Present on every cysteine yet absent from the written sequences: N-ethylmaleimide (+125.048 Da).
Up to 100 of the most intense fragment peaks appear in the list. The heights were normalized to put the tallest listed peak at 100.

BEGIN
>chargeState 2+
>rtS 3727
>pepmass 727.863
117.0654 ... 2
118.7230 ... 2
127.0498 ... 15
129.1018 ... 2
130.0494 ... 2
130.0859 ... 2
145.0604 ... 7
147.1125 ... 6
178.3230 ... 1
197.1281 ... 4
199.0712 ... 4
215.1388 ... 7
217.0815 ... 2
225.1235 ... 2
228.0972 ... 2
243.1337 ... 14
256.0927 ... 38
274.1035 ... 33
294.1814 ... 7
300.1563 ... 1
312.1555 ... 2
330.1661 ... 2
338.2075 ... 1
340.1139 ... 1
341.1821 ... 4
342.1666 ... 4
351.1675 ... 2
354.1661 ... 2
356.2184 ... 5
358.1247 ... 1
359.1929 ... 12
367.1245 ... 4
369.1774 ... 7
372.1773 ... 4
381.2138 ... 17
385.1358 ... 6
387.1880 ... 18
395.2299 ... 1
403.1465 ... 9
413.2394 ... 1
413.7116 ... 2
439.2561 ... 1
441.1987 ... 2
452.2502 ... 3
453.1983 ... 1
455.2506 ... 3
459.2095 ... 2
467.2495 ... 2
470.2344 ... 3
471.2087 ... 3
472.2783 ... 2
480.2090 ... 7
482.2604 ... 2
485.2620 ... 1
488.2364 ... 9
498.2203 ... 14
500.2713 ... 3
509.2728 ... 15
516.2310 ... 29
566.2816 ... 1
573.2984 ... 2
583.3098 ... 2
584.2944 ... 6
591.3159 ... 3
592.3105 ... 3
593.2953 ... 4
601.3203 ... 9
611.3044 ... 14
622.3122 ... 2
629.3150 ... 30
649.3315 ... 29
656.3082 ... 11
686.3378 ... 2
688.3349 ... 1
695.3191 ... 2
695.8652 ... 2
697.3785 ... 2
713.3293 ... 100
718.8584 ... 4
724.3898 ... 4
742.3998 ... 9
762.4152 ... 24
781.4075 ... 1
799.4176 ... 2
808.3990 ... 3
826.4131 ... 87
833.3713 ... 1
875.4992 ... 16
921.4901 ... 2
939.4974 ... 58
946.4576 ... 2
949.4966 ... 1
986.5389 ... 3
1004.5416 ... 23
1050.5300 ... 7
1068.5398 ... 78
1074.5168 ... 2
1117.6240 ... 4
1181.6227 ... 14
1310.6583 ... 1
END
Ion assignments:
147.1125 → y1
294.1814 → y2
381.2138 → y3
452.2502 → y4
509.2728 → y5
656.3082 → y6
713.3293 → y7
826.4131 → y8
413.7116 → y8^2+
939.4974 → y9
1068.5398 → y10
1181.6227 → y11
591.3159 → y11^2+
1310.6583 → y12
145.0604 → b2
274.1035 → b3
387.1880 → b4
516.2310 → b5
629.3150 → b6
742.3998 → b7
799.4176 → b8
946.4576 → b9
1074.5168 → b11
129.1018 → y1-18
130.0859 → y1-17
592.3105 → y6-64
649.3315 → y7-64
695.3191 → y7-18
762.4152 → y8-64
808.3990 → y8-18
875.4992 → y9-64
921.4901 → y9-18
1004.5416 → y10-64
1050.5300 → y10-18
1117.6240 → y11-64
127.0498 → b2-18
256.0927 → b3-18
369.1774 → b4-18
498.2203 → b5-18
611.3044 → b6-18
724.3898 → b7-18
781.4075 → b8-18
117.0654 → a2
359.1929 → a4
488.2364 → a5
601.3203 → a6
695.8652 → precursor-64^2+
718.8584 → precursor-18^2+
199.0712 → int(SE-18)
215.1388 → int(EI-28)
217.0815 → int(SE)
225.1235 → int(EI-18)
243.1337 → int(EI)
312.1555 → int(SEI-18)
330.1661 → int(SEI)
338.2075 → int(IEI-18)
354.1661 → int(EIE-18)
356.2184 → int(IEI)
372.1773 → int(EIE)
413.2394 → int(EIIG)
459.2095 → int(SEIE)
485.2620 → int(EIEI)
Putative peptide: GSEIEIIGM[Oxidation]GASFK [0.99]
Calculated mass: 1453.7123 Da
Explained intensity: 89%
Observed mass: 1453.711 Da

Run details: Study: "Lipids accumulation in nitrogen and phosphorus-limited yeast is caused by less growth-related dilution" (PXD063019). Organisms in this study: Yarrowia lipolytica and Rhodotorula toruloides. The sample: strain: IFO0880; material: cells; method: label-free data-dependent acquisition, Orbitrap Fusion Lumos. The proteins had been digested by trypsin. Note that fragmentation was by HCD.